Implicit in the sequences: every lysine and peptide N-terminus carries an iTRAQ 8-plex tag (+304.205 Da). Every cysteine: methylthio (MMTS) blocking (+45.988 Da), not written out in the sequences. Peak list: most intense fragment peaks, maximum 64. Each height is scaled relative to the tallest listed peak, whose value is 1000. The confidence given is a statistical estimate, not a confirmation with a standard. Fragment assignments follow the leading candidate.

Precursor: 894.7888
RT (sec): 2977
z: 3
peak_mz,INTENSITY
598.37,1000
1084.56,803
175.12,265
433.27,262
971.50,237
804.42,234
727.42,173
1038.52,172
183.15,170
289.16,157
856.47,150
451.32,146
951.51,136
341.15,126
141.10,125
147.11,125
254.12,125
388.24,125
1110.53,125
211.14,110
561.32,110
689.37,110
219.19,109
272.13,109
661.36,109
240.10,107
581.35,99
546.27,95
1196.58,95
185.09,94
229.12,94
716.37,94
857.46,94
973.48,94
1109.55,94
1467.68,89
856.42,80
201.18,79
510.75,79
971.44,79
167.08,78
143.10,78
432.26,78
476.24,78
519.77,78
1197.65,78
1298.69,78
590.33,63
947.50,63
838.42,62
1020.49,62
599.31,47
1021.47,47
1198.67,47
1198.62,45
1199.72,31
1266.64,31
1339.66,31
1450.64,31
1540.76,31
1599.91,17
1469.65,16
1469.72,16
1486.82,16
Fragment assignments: {"175.12": "y1 +R", "289.16": "y2 +N", "598.37": "y5 +PIV", "727.42": "y6 +E", "1084.56": "y9 +LDE", "1197.65": "y10 +I", "1298.69": "y11 +T", "433.27": "b1 +Q", "804.42": "b4 +QQD", "1038.52": "b6 +FS", "1109.55": "b7 +A", "1196.58": "b8 +S", "272.13": "y2-NH3", "581.35": "y5-NH3", "590.33": "y10-H2O(2+)", "1469.72": "y13-NH3", "1021.47": "b6-NH3", "1467.68": "b11-H2O", "211.14": "int(PI)"}
Leading candidate: QQQDFSASSTTILDEEPIVNR
Certainty: very strong
PTMs: only the fixed ones | Elemental formula: C107[13C]7H184N31[15N]O42 | Theoretical neutral mass: 2681.3451 Da | Precursor mass error: -0.2 ppm | Intensity explained: 50% | Protein match: U4/U6.U5 tri-snRNP-associated protein 1 (SART1, O43290) | Precursor neutral mass: 2681.345 Da

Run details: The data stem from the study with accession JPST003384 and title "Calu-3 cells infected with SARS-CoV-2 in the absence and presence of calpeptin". The analysed material came from Homo sapiens. The digesting enzyme was trypsin. Instrument: TripleTOF 5600.